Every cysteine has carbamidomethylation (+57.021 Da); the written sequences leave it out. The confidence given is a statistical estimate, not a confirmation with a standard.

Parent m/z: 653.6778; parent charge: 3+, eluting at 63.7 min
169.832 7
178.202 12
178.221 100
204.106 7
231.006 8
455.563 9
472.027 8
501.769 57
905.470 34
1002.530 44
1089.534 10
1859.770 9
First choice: VSK(+114.04)ELQASPPDLYIER
ID confidence: low, 60%
Also possible: nothing close
Labelled peaks:
501.769	y8++
1002.530	y8+
905.470	y7+

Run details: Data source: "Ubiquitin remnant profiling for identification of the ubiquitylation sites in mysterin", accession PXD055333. The sample was prepared from Homo sapiens. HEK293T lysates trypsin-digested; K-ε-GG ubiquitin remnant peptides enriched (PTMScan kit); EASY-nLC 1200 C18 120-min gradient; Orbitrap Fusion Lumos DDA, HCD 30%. Sample conditions: strain: HEK293T; material: cells; genotype: mysterin ATPase mutant (K2426A/K2775A) overexpression; extract: K-ε-GG ubiquitin remnant peptide enrichment. Proteins were cut into peptides with trypsin. The instrument in this experiment was Orbitrap Fusion Lumos; ions were fragmented by HCD.